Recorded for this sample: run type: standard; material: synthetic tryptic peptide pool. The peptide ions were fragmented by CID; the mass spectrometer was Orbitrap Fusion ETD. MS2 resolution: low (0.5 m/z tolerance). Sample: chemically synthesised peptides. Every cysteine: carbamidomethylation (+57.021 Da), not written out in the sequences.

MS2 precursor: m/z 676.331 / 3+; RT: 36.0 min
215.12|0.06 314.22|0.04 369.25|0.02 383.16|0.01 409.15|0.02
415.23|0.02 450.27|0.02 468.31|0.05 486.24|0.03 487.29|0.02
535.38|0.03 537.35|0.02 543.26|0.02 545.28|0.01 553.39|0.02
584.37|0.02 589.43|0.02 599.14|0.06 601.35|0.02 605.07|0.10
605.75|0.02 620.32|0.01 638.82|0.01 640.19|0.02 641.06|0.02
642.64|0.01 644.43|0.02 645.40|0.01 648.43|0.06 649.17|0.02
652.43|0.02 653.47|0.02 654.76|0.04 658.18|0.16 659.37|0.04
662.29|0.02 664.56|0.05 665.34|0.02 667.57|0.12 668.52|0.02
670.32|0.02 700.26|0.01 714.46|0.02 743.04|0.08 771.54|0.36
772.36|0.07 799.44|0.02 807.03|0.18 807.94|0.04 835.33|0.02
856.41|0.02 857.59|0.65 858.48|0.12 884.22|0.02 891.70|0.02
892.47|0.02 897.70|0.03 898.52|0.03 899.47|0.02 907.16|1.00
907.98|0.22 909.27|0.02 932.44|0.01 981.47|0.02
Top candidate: TLVTAGGAWTGPGCWHEVK (99%)
PTMs: only the fixed ones; Calculated monoisotopic mass: 2025.9731 Da; Matched intensity: 60%; Backbone bonds with an ion: 6 of 18; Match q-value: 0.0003; Order taken from the database: T1-L2, G7-T10, G11-K19
Fragment annotation: b(2) 215.12 | b(3) 314.22 | b(5)-H2O 468.31 | b(5) 486.24 | y(9)++ 535.38 | y(17)+++ 605.07 | y(13)++ 743.04 | y(14)++ 771.54 | y(15)++ 807.03 | y(16)++ or b(9) 857.59 | y(17)++ 907.16